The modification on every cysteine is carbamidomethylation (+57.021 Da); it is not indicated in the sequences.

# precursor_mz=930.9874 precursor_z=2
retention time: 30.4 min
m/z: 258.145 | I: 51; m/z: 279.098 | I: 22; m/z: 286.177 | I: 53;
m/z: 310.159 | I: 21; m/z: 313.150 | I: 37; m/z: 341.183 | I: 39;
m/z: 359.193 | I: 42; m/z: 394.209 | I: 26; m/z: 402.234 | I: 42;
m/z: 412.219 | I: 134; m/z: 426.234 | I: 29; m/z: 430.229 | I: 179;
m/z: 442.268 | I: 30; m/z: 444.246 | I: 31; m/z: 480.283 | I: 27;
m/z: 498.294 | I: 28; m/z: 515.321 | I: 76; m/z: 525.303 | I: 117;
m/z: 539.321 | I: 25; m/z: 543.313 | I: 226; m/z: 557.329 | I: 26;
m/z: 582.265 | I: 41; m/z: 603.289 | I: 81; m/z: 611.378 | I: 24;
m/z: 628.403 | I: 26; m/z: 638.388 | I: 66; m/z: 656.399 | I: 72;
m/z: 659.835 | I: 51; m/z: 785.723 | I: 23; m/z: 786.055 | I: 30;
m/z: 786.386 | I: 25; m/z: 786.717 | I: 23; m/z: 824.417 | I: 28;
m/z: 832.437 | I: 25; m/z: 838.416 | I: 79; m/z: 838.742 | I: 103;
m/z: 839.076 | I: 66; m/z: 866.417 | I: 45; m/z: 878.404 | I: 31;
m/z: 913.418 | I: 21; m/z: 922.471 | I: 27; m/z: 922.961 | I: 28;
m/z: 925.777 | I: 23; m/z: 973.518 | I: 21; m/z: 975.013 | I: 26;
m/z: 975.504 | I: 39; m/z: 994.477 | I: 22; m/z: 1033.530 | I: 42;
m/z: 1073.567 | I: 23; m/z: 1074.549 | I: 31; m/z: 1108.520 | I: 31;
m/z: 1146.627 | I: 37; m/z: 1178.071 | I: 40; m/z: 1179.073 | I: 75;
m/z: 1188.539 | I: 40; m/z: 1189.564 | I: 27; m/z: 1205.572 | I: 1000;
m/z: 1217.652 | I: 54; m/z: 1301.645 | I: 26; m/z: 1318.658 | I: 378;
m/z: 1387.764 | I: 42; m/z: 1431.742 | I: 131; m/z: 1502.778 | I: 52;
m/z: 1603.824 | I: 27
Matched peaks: 258.145 (b(3)), 286.177 (internal-TAI), 341.183 (b(4)-H2O), 359.193 (b(4)), 402.234 (a(5)), 412.219 (b(5)-H2O), 430.229 (b(5)), 515.321 (a(6)), 525.303 (b(6)-H2O), 543.313 (b(6)), 582.265 (y(4)), 603.289 (y(10)++), 628.403 (a(7)), 638.388 (b(7)-H2O), 656.399 (b(7)), 659.835 (y(11)++), 866.417 (y(7)), 922.471 (prec-NH3++), 994.477 (y(8)), 1108.520 (y(9)), 1188.539 (y(10)-NH3), 1205.572 (y(10)), 1318.658 (y(11)), 1431.742 (y(12)), 1502.778 (y(13)), 1603.824 (y(14))
Candidate peptides: {"TGVTAILPNQGNIFMER": 0.99}
Theoretical neutral mass: 1859.9564 Da
Order not fixed by the main ion series: T1-V3, G11-I13, F14-R17

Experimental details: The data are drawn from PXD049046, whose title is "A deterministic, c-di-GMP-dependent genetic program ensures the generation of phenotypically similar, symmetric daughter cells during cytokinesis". The sample analysed here came from Myxococcus xanthus. The protease here was trypsin. Fragment spectra were generated by HCD and measured on Orbitrap Exploris 480.